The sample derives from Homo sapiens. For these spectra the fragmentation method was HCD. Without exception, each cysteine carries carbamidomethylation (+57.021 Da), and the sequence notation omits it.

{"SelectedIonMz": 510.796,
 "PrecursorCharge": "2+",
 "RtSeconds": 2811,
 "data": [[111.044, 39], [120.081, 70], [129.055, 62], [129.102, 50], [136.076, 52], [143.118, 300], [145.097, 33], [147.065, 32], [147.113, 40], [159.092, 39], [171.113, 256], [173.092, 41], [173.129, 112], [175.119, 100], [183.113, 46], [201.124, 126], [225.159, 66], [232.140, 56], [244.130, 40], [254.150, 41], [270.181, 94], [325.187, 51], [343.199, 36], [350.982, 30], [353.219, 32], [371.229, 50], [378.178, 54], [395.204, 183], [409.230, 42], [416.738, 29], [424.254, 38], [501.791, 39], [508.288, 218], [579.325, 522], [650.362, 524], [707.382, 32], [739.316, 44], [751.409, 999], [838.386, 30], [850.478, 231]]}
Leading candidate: GLVTAALYGR
P(correct): 99%
Next best: none
Mods: none
Matched intensity: 86%
Protein match: Biotinidase (BTD, P43251)
Protein positions: 529-538
Organism: Homo sapiens
Neutral mass: 1019.577 Da
Order not shown by the fragments: G1-L2
Peak identities: 751.409 (y7) | 650.362 (y6) | 579.325 (y5) | 143.118 (a2) | 171.113 (b2) | 850.478 (y8) | 508.288 (y4) | 395.204 (y3) | 201.124 (internal-VT) | 173.129 (internal-VT-CO) | 175.119 (y1) | 270.181 (b3) | 232.140 (y2) | 378.178 (y3-NH3) | 136.076 (immonium Y) | 371.229 (b4) | 183.113 (internal-VT-H2O) | 173.092 (internal-TA) | 244.130 (internal-TAA) | 501.791 (p-H2O^2) | 424.254 (b5-H2O) | 343.199 (internal-VTAA) | 145.097 (internal-TA-CO) | 353.219 (b4-H2O) | 416.738 (y8-H2O^2)